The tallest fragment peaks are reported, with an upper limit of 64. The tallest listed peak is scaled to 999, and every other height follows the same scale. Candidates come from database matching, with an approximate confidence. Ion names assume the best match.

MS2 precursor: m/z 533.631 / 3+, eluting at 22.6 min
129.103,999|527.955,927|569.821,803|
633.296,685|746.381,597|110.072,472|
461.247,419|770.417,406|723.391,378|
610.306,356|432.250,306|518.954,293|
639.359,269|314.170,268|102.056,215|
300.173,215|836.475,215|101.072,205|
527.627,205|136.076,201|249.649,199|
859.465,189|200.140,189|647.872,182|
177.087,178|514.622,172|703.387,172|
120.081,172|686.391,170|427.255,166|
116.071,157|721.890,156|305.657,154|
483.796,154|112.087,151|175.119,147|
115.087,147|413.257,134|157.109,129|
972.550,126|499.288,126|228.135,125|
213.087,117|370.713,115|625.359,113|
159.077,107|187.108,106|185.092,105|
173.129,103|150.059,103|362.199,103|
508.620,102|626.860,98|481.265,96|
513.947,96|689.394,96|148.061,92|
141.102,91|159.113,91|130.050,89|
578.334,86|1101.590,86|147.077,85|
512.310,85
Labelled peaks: 527.955 = parent-NH3+++, 569.821 = b10++, 633.296 = y6+, 746.381 = y7+, 461.247 = y4+, 723.391 = b6-NH3+, 610.306 = b5-NH3+, 639.359 = b11-NH3++, 314.170 = b5++, 102.056 = E immonium, 836.475 = b7-NH3+, 101.072 = Q immonium, 527.627 = parent-H2O+++, 249.649 = b4++, 859.465 = y8+, 647.872 = b11++, 177.087 = y2+, 703.387 = b12-NH3++, 427.255 = b7++, 721.890 = y13++, 305.657 = b5-NH3++, 483.796 = b8++, 112.087 = R-NH3 immonium, 972.550 = y9+, 370.713 = b6++, 159.077 = y2-H2O+, 362.199 = b6-NH3++, 481.265 = b4-NH3+, 1101.590 = y10+, 512.310 = b9++
Plausible peptides: {"RGQRELIIGDRQTG": 0.99}
Chemical formula: C65H115N25O22 | Calculated mass: 1597.8649 Da | Bonds covered: 10 of 13 | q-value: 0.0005 | Order not shown by the fragments: G2-R4, T13-G14

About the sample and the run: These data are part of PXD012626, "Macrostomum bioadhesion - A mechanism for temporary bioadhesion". Source species: Macrostomum lignano. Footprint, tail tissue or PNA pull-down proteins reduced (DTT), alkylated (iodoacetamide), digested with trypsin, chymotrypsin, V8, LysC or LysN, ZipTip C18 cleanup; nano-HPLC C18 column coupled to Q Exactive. Experimental condition: strain: DV1; material: tail tissue; extract: deglycosylated. Digested with Lys-N. Data were collected with HCD fragmentation on Q Exactive.